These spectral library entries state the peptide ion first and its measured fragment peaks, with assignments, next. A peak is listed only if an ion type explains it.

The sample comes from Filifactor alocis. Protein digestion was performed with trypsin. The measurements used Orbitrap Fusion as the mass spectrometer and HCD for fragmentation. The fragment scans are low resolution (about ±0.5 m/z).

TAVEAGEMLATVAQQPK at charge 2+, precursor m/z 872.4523
145.01	0.13 (a2)
173.04	0.31 (b2)
244.14	0.31 (y2 or a3)
272.14	0.21 (b3)
372.19	0.18 (y3)
373.08	0.28 (a4)
401.24	0.13 (b4)
472.27	0.17 (b5)
500.27	0.28 (y4)
571.29	0.51 (y5)
630.18	0.14 (a7)
640.25	0.35 (b7-H2O)
670.37	0.17 (y6)
771.38	0.53 (y7)
772.51	0.21 (y7 13C)
789.24	0.19 (b8)
842.39	1.00 (y8)
843.32	0.38 (y8 13C)
884.42	0.12 (b9-H2O)
955.51	0.55 (y9)
1086.39	0.84 (y10)
1198.54	0.15 (y11-NH3)
1215.51	0.36 (y11)
1216.57	0.23 (y11 13C)
1272.57	0.76 (y12)
1273.52	0.74 (y12 13C)
1343.60	0.35 (y13)
Match confidence: 0.99

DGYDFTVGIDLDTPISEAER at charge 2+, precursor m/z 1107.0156
336.15	0.12 (b3)
375.22	0.14 (y3)
451.12	0.19 (b4)
504.13	0.09 (y4)
591.27	0.16 (y5)
598.06	0.07 (b5)
681.22	0.20 (b6-H2O)
699.20	0.17 (b6)
780.26	0.25 (b7-H2O)
781.19	0.08 (b7-H2O 13C)
801.39	0.33 (y7)
802.31	0.15 (y7 13C)
837.31	0.09 (b8-H2O)
838.48	0.06 (b8-H2O 13C)
882.19	0.06 (y16^2)
902.43	0.35 (y8)
903.47	0.10 (y8 13C)
950.33	0.10 (b9-H2O)
951.42	0.07 (b9-H2O 13C)
1017.36	0.22 (y9)
1018.51	0.09 (y9 13C)
1130.45	0.16 (y10)
1131.44	0.13 (y10 13C)
1245.43	0.73 (y11)
1246.47	0.37 (y11 13C)
1358.53	0.17 (y12)
1359.51	0.14 (y12 13C)
1415.51	1.00 (y13)
1416.52	0.79 (y13 13C)
1514.55	0.32 (y14)
1515.65	0.15 (y14 13C)
1615.64	0.16 (y15)
1616.73	0.06 (y15 13C)
Match confidence: 0.99

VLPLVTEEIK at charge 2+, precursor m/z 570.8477
147.04	0.05 (y1)
185.04	0.36 (a2)
213.15	0.12 (b2)
260.20	0.08 (y2)
310.20	0.16 (b3)
464.81	1.00 (y8^2)
518.17	0.04 (y4)
521.29	0.03 (y9^2)
619.32	0.15 (y5)
620.41	0.03 (y5 13C)
718.32	0.45 (y6)
719.35	0.15 (y6 13C)
831.36	0.18 (y7)
832.39	0.05 (y7 13C)
928.47	0.51 (y8)
929.52	0.19 (y8 13C)
Match confidence: 0.99

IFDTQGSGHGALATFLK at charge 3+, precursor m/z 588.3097
147.00	0.13 (y1)
233.12	0.67 (a2)
260.10	0.15 (y2)
376.12	0.07 (b3)
508.30	0.09 (y4)
570.84	0.06 (y12-H2O^2)
579.75	0.37 (y12^2)
605.12	0.08 (b5)
644.06	0.09 (y13^2)
685.54	0.13 (y14-H2O^2)
692.38	0.06 (y6)
694.28	0.45 (y14^2)
743.43	0.13 (b15-H2O^2 or y15-NH3^2)
751.96	0.86 (y15^2)
816.90	0.14 (y16-NH3^2 or y16-H2O^2)
820.45	0.19 (y8)
821.41	0.07 (y8 13C)
825.68	1.00 (y16^2)
957.40	0.07 (y9)
1014.51	0.10 (y10)
1015.59	0.08 (y10 13C)
1158.47	0.23 (y12)
1159.33	0.09 (y12 13C)
Match confidence: 0.99

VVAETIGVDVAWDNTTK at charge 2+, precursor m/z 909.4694
147.04	0.08 (y1)
171.15	0.33 (a2)
199.16	0.21 (b2)
231.02	0.07 (y2-NH3)
270.11	0.15 (b3)
371.28	0.15 (a4)
399.15	0.12 (b4)
463.14	0.09 (y4)
472.32	0.08 (a5)
482.30	0.13 (b5-H2O)
560.36	0.07 (y5-H2O)
578.07	0.10 (y5)
596.28	0.08 (b6-NH3)
764.16	0.16 (y6)
765.28	0.08 (y6 13C)
835.39	0.33 (y7)
836.33	0.08 (y7 13C)
934.28	0.15 (y8)
1049.39	0.32 (y9)
1050.38	0.27 (y9 13C)
1148.38	0.10 (y10)
1205.46	1.00 (y11)
1206.45	0.44 (y11 13C)
1318.63	0.16 (y12)
1319.45	0.09 (y12 13C)
1419.54	0.09 (y13)
1619.49	0.09 (y15)
Match confidence: 0.99